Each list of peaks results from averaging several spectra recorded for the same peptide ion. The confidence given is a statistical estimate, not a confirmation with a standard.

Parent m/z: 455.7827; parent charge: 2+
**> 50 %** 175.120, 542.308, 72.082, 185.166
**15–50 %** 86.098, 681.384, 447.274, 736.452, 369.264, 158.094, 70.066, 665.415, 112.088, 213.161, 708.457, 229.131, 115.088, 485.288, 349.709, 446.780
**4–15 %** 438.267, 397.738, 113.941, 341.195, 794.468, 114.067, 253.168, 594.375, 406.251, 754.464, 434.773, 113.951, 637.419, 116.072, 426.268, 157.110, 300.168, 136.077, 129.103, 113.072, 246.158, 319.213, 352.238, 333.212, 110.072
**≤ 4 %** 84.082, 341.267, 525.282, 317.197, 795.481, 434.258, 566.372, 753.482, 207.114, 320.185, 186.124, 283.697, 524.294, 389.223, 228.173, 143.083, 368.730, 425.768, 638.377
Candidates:
1. VLRGPAAAR [secure, 99%]
Monoisotopic mass: 909.5508 Da
Backbone bonds with an ion: 7 of 8
Source protein: Ferrienterobactin receptor (fepA, P05825)
Taxon: Escherichia coli
Annotated peaks: immonium P at 70.07, immonium V at 72.08, immonium L/I at 86.10, immonium R-NH3 at 112.09, AA-CO internal at 115.09, AA internal at 143.08, y1-H2O at 157.11, y1-NH3 at 158.09, y1 at 175.12, a2 at 185.17, b2 at 213.16, y2-NH3 at 229.13, y2 at 246.16, b5-H2O++ at 253.17, y3-NH3 at 300.17, y3 at 317.20, b7++ at 333.21, y7-NH3++ at 341.20, a3 at 341.27, y7++ at 349.71, b3-NH3 at 352.24, b8++ at 368.73, b3 at 369.26, y8-NH3++ at 397.74, y8++ at 406.25, precursor-H2O++ at 446.78, precursor-NH3++ at 447.27, y5 at 485.29, y6-NH3 at 525.28, y6 at 542.31, b6 at 594.38, a7 at 637.42, b7 at 665.42, y7-NH3 at 681.38, a8 at 708.46, b8 at 736.45, y8-NH3 at 794.47, y8-NH3 isotope at 795.48

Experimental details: Species: Escherichia coli. How were the ions fragmented? By HCD.